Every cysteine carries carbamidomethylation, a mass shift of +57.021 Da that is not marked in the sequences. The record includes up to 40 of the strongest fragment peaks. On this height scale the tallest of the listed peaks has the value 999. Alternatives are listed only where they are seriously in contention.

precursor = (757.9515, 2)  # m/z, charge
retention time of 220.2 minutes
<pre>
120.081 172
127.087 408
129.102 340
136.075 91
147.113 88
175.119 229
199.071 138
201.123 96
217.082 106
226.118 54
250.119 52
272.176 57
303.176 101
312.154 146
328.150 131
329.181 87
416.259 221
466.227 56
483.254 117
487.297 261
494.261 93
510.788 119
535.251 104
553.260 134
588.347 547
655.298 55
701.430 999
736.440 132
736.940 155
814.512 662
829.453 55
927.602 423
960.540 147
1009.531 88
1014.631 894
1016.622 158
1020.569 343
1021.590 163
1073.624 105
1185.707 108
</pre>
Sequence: ESLK(carb)SLILTALQR
Estimated probability: 98%
Lower-ranked matches: nothing close
PTMs: carbamylation on K4; Theoretical neutral mass: 1513.8828 Da; Explained intensity: 59%; From protein: Importin-4 (IPO4, Q8TEX9); Observed mass: 1513.888 Da
Matched peaks:
y1: 175.119
b2-H2O: 199.071
SL internal: 201.123
b2: 217.082
y2: 303.176
b3-H2O: 312.154
y3: 416.259
b4-H2O: 483.254
y4: 487.297
y5: 588.347
y6: 701.430
y7: 814.512
y8: 927.602
y9: 1014.631

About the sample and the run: organism=Homo sapiens. Recorded for this sample: strain: LoVo. Proteolytic enzyme: trypsin. Fragmentation type: HCD.